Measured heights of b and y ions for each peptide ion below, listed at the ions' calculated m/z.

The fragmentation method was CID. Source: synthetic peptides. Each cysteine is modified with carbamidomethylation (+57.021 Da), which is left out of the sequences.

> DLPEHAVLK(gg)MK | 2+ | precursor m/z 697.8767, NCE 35
278.1533,20 <y2>
326.1711,20 <b3>
455.2137,10 <b4>
470.7735,170 <y7^2>
520.2912,60 <y3>
535.2948,30 <y8^2>
583.8212,999 <y9^2>
592.2725,40 <b5>
633.3752,110 <y4>
640.3632,549 <y10^2>
663.3097,50 <b6>
732.4437,80 <y5>
762.3781,50 <b7>
803.4808,110 <y6>
875.4622,50 <b8>
940.5397,80 <y7>
1069.5823,20 <y8>
1117.6000,40 <b9>
1166.6350,30 <y9>
1248.6405,20 <b10>

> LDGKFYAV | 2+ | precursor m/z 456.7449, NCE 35
189.1234,150 <y2>
229.1183,460 <b2>
286.1397,20 <b3>
342.6894,130 <y6^2>
352.1867,30 <y3>
362.6869,10 <b6^2>
398.2054,290 <b7^2>
400.2029,20 <y7^2>
414.2347,50 <b4>
499.2551,40 <y4>
561.3031,20 <b5>
627.3501,30 <y5>
684.3715,999 <y6>
724.3665,190 <b6>
795.4036,709 <b7>
799.3985,280 <y7>

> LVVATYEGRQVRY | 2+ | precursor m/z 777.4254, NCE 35
312.2282,100 <b3>
338.1823,60 <y2>
383.2653,30 <b4>
389.7196,180 <y6^2>
437.2507,70 <y3>
454.2408,30 <y7^2>
484.3130,40 <b5>
535.7725,30 <y8^2>
559.3036,40 <b10^2>
565.3093,180 <y4>
586.2964,50 <y9^2>
621.8149,80 <y10^2>
647.3763,20 <b6>
671.3491,140 <y11^2>
686.8884,999 <b12^2>
721.4104,90 <y5>
907.4744,30 <y7>
989.5414,190 <b9>
1070.5377,30 <y8>
1117.6000,90 <b10>
1171.5854,40 <y9>
1216.6685,220 <b11>
1242.6226,30 <y10>

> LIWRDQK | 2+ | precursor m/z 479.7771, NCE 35
227.1754,40 <b2>
275.1714,210 <y2>
366.6930,80 <y5^2>
423.2350,40 <y6^2>
546.2994,20 <y4>
569.3558,10 <b4>
684.3828,999 <b5>
732.3787,290 <y5>
812.4413,70 <b6>